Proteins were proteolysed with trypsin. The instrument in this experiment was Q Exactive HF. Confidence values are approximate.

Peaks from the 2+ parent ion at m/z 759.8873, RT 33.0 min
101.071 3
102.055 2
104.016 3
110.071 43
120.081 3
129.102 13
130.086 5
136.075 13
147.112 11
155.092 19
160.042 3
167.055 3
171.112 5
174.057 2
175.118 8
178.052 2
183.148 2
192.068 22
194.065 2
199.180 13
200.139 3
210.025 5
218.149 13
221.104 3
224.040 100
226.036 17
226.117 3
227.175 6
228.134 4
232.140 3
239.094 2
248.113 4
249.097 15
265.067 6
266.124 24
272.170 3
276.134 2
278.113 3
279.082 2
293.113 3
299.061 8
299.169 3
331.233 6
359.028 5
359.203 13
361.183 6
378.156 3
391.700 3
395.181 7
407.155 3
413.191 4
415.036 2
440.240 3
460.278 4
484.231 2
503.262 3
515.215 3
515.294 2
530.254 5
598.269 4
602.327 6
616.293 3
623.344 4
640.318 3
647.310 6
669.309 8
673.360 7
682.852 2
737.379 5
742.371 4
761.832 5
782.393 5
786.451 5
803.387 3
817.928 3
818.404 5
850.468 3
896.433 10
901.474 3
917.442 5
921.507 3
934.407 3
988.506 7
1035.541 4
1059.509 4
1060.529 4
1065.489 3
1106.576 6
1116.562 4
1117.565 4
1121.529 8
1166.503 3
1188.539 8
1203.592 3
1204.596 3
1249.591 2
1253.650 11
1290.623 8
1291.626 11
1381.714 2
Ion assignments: 147.11: y1, 218.15: y2, 331.23: y3, 460.28: y4, 623.34: y5, 737.38: y6, 850.47: y7, 921.51: y8, 1035.54: y9, 1106.58: y10, 1253.65: y11, 1381.71: y12, 266.12: b2, 413.19: b3, 484.23: b4, 598.27: b5, 669.31: b6, 782.39: b7, 391.70: b7^2, 896.43: b8, 1059.51: b9, 530.25: b9^2, 1188.54: b10, 129.10: y1-H2O, 130.09: y1-NH3, 200.14: y2-H2O, 682.85: y12-NH3^2, 248.11: b2-H2O, 249.10: b2-NH3, 395.18: b3-H2O, 299.17: int(NAL), 407.16: int(NYE), 101.07: immonium Q, 102.06: immonium E, 110.07: immonium H, 120.08: immonium F, 136.08: immonium Y
Call: HQFANALNYEIAK
Probability correct: 0.99
Modifications: none; Chemical formula: C69H103N19O20; Calculated monoisotopic mass: 1517.7627 Da; Precursor error: -1.7 ppm; Cleavages seen: 12 of 12; Measured neutral mass: 1517.760 Da